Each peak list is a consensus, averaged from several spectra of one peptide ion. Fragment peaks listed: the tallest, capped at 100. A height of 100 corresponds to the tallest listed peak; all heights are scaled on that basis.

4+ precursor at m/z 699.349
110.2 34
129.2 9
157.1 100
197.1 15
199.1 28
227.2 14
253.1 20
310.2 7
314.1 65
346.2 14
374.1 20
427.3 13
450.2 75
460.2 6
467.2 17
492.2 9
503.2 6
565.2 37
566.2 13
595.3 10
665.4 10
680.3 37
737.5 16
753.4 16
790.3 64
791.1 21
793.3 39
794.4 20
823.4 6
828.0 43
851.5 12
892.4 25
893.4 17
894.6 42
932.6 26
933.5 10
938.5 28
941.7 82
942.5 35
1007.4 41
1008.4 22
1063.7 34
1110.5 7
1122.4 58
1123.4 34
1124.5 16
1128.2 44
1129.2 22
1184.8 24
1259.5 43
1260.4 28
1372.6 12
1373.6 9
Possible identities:
- LAEIIEMIHTASLIHDDVIDDSGMR, 99%
Calculated mass: 2793.3677 Da
Matched intensity: 75%
Bonds covered: 14 of 24
Residues the ladder does not order: L1-E3, M7-I8, H9-L13, S22-R25
Peak identities: immonium H = 110.2; a2 or y1-H2O = 157.1; b3 = 314.1; y3-NH3 = 346.2; b4 = 427.3; y4 = 450.2; y5 = 565.2; y5 M+1 = 566.2; y6 = 680.3; y21 3+ = 790.3; y7 = 793.3; y7 M+1 = 794.4; y22 3+ or b15-H2O 2+ = 828.0; y8 = 892.4; y8 M+1 = 893.4; b16 2+ = 894.6; y17-H2O 2+ = 932.6; y17 2+ = 941.7; y9 = 1007.4; y9 M+1 = 1008.4; y19 2+ = 1063.7; y10 = 1122.4; y10 M+1 = 1123.4; y20 2+ = 1128.2; y21 2+ = 1184.8; y11 = 1259.5; y11 M+1 = 1260.4; y12 = 1372.6; y12 M+1 = 1373.6

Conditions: Sampled organism(s): Zea mays. Fragmentation was done with HCD. Low-resolution MS/MS; allow 0.5 m/z on fragment masses.